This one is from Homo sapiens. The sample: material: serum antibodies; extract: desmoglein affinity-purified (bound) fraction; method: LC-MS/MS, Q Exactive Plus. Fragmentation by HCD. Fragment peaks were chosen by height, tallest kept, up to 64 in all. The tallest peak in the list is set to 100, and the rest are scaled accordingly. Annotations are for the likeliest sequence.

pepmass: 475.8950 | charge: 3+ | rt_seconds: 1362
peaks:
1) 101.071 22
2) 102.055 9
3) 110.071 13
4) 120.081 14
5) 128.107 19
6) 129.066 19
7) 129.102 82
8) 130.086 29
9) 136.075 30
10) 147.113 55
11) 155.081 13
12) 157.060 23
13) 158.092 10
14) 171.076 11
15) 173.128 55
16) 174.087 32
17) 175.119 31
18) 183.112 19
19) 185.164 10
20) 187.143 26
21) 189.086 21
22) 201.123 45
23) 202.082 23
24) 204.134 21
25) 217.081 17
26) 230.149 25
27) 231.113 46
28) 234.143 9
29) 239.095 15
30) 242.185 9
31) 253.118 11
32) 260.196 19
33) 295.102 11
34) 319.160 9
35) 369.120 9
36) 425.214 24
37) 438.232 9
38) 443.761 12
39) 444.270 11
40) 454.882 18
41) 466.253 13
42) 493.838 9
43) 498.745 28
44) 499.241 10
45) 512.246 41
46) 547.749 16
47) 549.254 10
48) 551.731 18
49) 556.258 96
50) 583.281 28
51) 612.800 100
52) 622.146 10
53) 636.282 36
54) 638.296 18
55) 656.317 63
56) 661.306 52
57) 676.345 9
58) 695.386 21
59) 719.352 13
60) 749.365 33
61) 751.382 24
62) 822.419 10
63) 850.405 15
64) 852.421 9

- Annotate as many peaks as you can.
  y1 (175.119); y3 (425.214); y4 (512.246); y5 (583.281); y8²⁺ (498.745); y9²⁺ (556.258); y10²⁺ (612.800); y11²⁺ (656.317); b2 (202.082); y1-NH3 (158.092); y9-NH3²⁺ (547.749); a2 (174.087); immonium Q (101.071); immonium E (102.055); immonium Y (136.075)

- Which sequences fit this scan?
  {"NSLDREQASSYR": "secure, 99%"}

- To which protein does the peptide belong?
  Desmoglein-3 (DSG3, P32926), residues 223 to 234.

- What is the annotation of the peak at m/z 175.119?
  That peak, m/z 175.119, is y1: the last residue (R), charge 1+.

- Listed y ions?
  y1, y3, y4, y5, y8, y9, y10 and y11.

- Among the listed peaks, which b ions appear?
  b2.